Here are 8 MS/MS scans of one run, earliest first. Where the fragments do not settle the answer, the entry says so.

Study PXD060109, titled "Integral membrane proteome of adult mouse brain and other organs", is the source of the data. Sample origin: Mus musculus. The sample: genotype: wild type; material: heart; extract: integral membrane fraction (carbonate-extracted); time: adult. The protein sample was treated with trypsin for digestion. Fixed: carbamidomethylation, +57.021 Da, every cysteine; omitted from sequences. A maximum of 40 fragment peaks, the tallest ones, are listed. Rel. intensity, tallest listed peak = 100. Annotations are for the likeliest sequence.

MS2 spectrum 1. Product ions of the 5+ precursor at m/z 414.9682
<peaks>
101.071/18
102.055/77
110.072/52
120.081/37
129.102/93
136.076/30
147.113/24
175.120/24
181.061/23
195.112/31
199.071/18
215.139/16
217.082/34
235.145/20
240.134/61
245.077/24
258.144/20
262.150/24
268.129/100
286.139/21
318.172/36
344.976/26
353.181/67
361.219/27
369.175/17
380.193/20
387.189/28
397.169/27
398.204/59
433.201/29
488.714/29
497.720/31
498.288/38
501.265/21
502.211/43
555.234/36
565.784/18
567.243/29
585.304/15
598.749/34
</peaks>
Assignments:
102.055 → imm. E
110.072 → imm. H
175.120 → y1+
240.134 → b2-H2O+
258.144 → b2+
262.150 → y2+
318.172 → y5++
361.219 → y3+
369.175 → b3-H2O+
387.189 → b3+
433.201 → y7++
488.714 → y8-H2O++
497.720 → y8++
502.211 → b4+
555.234 → y9++
598.749 → y10++
Call: KEEDEDESDEDDHHVSR
Confidence: 0.99
Molecular formula: C80H119N25O40
Cleavages seen: 11 of 16
Precursor neutral mass: 2069.805 Da
Order taken from the database: K1-E2, E5-E7

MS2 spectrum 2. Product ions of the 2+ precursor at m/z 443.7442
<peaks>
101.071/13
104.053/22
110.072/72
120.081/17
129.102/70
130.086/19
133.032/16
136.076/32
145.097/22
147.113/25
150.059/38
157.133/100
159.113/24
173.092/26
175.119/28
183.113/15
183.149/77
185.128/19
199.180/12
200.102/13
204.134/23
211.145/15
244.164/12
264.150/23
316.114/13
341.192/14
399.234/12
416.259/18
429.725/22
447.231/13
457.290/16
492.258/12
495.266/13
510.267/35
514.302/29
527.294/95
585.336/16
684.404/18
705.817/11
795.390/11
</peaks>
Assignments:
101.071 → imm. Q
104.053 → imm. M
150.059 → y1+
183.113 → b2-NH3+
264.150 → b5++
399.234 → b4+
510.267 → b5-NH3+
527.294 → b5+
Call: KAQAQPIM
Confidence: 0.90
Molecular formula: C38H67N11O11S
Cleavages seen: 3 of 7
Precursor neutral mass: 885.474 Da
Order taken from the database: K1-A4, P6-I7

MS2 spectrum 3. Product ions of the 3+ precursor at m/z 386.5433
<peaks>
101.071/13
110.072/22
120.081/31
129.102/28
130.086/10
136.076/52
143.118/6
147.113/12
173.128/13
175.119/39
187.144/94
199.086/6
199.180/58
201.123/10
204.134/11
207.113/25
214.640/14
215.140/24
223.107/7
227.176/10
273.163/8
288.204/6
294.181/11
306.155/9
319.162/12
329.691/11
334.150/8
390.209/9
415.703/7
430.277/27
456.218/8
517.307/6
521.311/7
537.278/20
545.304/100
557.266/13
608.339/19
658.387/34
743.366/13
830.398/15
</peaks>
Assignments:
101.071 → imm. Q
175.119 → y1+
215.140 → a2+
288.204 → y2+
329.691 → y6++
557.266 → b5+
658.387 → y6+
Call: LEQEGLEALR
Confidence: 0.90
Molecular formula: C49H84N14O18
Cleavages seen: 4 of 9
Precursor neutral mass: 1156.608 Da
Order taken from the database: L1-E4, L6-A8

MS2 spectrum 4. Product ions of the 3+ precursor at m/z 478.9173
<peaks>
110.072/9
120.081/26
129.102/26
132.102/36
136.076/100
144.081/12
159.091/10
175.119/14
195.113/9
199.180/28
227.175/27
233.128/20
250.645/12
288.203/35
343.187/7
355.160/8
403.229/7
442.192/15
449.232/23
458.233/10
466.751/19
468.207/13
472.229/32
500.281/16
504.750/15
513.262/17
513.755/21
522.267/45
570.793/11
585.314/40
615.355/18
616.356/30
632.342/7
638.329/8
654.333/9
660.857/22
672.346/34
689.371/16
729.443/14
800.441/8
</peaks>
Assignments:
132.102 → y1+
136.076 → imm. Y
159.091 → imm. W
343.187 → b2+
449.232 → b7-H2O++
458.233 → b7++
472.229 → b3+
513.262 → b8-H2O++
513.755 → b8-NH3++
522.267 → b8++
570.793 → b9++
585.314 → b4+
654.333 → b5-H2O+
672.346 → b5+
800.441 → b6+
Call: RWELSKDQPYL
Confidence: 0.99
Molecular formula: C66H99N17O19
Cleavages seen: 9 of 10
Precursor neutral mass: 1433.730 Da
Order taken from the database: R1-W2

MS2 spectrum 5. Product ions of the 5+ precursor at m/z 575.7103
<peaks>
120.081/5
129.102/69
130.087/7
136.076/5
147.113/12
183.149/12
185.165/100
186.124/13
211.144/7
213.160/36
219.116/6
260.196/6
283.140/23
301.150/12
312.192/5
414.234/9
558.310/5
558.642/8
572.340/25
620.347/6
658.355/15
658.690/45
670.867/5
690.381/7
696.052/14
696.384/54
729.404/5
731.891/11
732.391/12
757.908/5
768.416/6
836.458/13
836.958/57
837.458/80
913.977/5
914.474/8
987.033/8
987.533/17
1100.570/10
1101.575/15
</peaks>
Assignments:
219.116 → a2+
670.867 → y12++
768.416 → b9-H2O+
Call: M[+15.9949]VLAAAGGVEHQQLLDLAQKHLSSVSR
Confidence: 0.60
Precursor neutral mass: 2873.515 Da

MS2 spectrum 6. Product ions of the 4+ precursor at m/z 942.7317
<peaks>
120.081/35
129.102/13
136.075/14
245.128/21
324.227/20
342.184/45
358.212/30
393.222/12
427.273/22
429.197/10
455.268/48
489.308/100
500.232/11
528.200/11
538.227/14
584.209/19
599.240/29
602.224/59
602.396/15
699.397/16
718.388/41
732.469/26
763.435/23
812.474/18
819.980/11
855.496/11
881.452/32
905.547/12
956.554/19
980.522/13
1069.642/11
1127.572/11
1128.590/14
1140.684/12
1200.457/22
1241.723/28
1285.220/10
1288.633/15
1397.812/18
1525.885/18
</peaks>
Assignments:
120.081 → imm. F
129.102 → y1-H2O+
136.075 → imm. Y
324.227 → internal PLL
429.197 → internal PTTE
489.308 → internal LLYV
500.232 → internal PTTEA
538.227 → b7-CH4SO+
584.209 → b7-H2O+
602.224 → b7+
732.469 → y6+
763.435 → y15++
819.980 → y16++
855.496 → y17++
956.554 → y8+
1069.642 → y9+
1140.684 → y10+
1200.457 → b14+
1241.723 → y11+
1397.812 → y13+
1525.885 → y15+
Call: M[+15.9949]DGGPGAPGSGDNAPTTEALFVALGAGVTALSHPLLYVK
Confidence: 0.90
Molecular formula: C167H263N43O54S
Cleavages seen: 11 of 38
Precursor neutral mass: 3766.898 Da
Order taken from the database: M1-A7, P8-A14, P15-V22, G25-A26, G27-V28, S32-H33, P34-K39

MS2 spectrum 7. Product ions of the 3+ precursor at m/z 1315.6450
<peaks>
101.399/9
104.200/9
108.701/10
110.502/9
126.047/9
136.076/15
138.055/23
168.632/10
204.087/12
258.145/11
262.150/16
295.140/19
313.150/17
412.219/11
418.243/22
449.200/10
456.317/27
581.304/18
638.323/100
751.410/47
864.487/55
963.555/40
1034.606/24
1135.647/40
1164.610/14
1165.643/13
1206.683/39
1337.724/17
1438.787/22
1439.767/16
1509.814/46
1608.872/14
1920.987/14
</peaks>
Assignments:
136.076 → imm. Y
262.150 → y2+
295.140 → internal PNT-H2O
313.150 → internal PNT
412.219 → internal PNTV
418.243 → y4+
449.200 → b4+
581.304 → y5+
638.323 → y6+
751.410 → y7+
864.487 → y8+
963.555 → y9+
1034.606 → y10+
1135.647 → y11+
1206.683 → y12+
1337.724 → y13+
1438.787 → y14+
1509.814 → y15+
1608.872 → y16+
1920.987 → y19+
Call: YAVDSLNQMSGNMLNLSDAPNTVATMATAVLIGYGVSR
Confidence: 0.90
Molecular formula: C168H274N46O57S3
Cleavages seen: 16 of 37
Precursor neutral mass: 3943.913 Da
Order taken from the database: Y1-D4, S5-A19, P20-T22, G35-V36, S37-R38

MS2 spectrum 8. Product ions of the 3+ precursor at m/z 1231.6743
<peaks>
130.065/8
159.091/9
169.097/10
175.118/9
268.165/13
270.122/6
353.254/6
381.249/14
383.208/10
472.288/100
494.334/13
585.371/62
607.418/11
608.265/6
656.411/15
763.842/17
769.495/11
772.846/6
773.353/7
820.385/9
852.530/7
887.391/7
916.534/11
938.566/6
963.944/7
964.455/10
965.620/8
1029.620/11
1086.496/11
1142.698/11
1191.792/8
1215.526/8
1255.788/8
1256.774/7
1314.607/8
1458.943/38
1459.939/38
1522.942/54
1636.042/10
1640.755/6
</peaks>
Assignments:
159.091 → imm. W
169.097 → internal PA
175.118 → y1+
268.165 → internal PAV
381.249 → internal LPAV
472.288 → y4+
494.334 → internal PAVIL
585.371 → y5+
607.418 → internal PAVILI
608.265 → b11++
656.411 → y6+
763.842 → b14-H2O++
769.495 → y7+
772.846 → b14++
773.353 → b14++ iso1
820.385 → b15-H2O++
852.530 → y8-CH4SO+
887.391 → b8+
916.534 → y8+
963.944 → b17-H2O++
964.455 → b17-NH3++
965.620 → y9-CH4SO+
1029.620 → y9+
1086.496 → b10+
1142.698 → y10+
1191.792 → y11-CH4SO+
1215.526 → b11+
1255.788 → y11+
1314.607 → b12+
1458.943 → y14-CH4SO+
1459.939 → y14-CH4SO+ iso1
1522.942 → y14+
1636.042 → y15+
1640.755 → b15-NH3+
Call: LTHTSTMDAQEVETIWTILPAVILIM[+15.9949]IALPSLR
Confidence: 0.99
Molecular formula: C167H278N40O49S2
Cleavages seen: 16 of 32
Precursor neutral mass: 3692.001 Da
Order taken from the database: L1-D8, A9-Q10, E13-T14, I15-I18, P20-V22, P30-L32